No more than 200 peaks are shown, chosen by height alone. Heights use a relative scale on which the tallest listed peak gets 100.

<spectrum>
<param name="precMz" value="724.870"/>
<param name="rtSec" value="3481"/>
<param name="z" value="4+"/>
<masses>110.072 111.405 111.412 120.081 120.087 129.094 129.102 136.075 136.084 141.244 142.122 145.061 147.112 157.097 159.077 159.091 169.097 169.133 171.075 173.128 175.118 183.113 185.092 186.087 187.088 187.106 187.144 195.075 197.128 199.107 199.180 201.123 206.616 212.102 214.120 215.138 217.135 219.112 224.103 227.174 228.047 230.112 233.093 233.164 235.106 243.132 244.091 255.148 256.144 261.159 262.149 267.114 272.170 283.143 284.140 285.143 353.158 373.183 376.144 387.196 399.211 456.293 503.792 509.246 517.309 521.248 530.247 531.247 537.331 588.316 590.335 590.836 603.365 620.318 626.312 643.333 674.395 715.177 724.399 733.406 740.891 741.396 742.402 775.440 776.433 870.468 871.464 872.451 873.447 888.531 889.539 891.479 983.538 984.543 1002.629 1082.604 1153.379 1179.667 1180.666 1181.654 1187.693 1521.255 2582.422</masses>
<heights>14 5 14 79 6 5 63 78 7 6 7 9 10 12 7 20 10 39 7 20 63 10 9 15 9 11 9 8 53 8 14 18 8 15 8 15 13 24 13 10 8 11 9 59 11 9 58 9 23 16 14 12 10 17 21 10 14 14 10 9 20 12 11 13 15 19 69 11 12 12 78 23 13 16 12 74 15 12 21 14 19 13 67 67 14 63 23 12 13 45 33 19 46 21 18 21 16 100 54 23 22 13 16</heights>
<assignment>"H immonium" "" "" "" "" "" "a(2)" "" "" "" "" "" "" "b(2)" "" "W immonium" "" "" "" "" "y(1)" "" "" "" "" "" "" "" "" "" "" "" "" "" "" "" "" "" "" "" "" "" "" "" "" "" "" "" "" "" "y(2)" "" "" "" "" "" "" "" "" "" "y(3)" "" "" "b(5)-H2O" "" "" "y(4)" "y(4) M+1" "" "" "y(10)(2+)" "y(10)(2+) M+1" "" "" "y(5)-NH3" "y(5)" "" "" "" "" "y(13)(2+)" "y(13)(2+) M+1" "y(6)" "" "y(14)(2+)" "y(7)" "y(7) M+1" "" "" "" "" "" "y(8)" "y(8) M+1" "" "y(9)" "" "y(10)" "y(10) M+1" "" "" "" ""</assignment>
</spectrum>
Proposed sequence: VGSPWIDQMTQTASDVPVLQVIMHSR isolated at M+1, probability 0.90
Elemental formula: C126H203N35O39S2
Monoisotopic mass: 2894.4419 Da
Share of listed intensity explained: 40%
Cleavages seen: 13 of 25
Organism: Homo sapiens
Neutral mass: 2895.451 Da (M+1 peak)
Order not shown by the fragments: V1-G2, S3-T12, S14-V16

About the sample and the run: The analysed material came from Homo sapiens. Protease: trypsin. The fragments were produced by HCD.